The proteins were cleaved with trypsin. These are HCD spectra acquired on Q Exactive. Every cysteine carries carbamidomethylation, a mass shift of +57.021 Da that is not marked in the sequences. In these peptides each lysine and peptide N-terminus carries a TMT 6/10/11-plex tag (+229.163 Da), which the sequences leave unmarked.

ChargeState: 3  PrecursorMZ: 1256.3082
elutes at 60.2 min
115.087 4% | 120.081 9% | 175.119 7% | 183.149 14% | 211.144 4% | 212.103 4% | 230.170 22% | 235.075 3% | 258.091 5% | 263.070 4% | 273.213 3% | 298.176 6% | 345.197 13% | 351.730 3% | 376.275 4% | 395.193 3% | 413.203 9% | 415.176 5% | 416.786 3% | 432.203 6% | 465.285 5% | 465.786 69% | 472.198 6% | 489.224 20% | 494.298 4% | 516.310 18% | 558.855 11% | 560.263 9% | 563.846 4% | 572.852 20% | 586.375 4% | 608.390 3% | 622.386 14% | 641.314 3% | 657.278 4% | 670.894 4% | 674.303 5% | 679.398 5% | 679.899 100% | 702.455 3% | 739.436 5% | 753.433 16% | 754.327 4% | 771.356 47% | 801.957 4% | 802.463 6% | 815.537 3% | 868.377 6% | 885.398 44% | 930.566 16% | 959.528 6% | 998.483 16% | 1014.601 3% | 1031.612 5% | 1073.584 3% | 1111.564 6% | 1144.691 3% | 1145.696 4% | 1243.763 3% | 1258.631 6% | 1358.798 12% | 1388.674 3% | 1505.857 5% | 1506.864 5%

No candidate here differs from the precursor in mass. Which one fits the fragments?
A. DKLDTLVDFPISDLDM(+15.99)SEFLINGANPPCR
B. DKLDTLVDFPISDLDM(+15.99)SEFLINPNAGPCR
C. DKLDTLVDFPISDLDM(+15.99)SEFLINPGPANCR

Result: B, DKLDTLVDFPISDLDM(+15.99)SEFLINPNAGPCR.

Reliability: very strong
Explained peaks: b(8)++ (679.899) | b(4)++ (465.786) | y(7) (771.356) | y(8) (885.398) | intact tag (230.170) | b(6)++ (572.852) | y(4) (489.224) | b(5)++ (516.310) | b(4) (930.566) | b(9)++ (753.433) | y(9) (998.483) | b(7)++ (622.386) | internal PI-CO (183.149) | b(1) (345.197) | b(8) (1358.798) | y(5) (560.263) | Imm-F (120.081) | internal PISD (413.203) | y(1) (175.119) | y(4)-NH3 (472.198) | y(3) (432.203) | y(8)-NH3 (868.377) | y(11) (1258.631) | b(10)++ M+1 (802.463) | y(10) (1111.564) | internal PIS (298.176) | b(13)++ (959.528) | b(9) M+1 (1506.864) | y(3)-NH3 (415.176) | b(9) (1505.857) | internal PC (258.091) | y(6) (674.303) | b(5) (1031.612) | y(6)-NH3 (657.278) | b(8)-H2O++ (670.894) | y(7)-NH3 (754.327) | internal NP (212.103) | b(6)-H2O++ (563.846) | b(10)++ (801.957) | internal DM(+15.99) (263.070) | internal PI (211.144) | internal KLD (586.375) | b(6) M+1 (1145.696) | internal PISDLD (641.314) | b(2) (702.455) | b(6) (1144.691) | internal M(+15.99)S (235.075) | b(15)++ (1073.584) | b(2)++ (351.730) | b(3) (815.537) | b(7) (1243.763)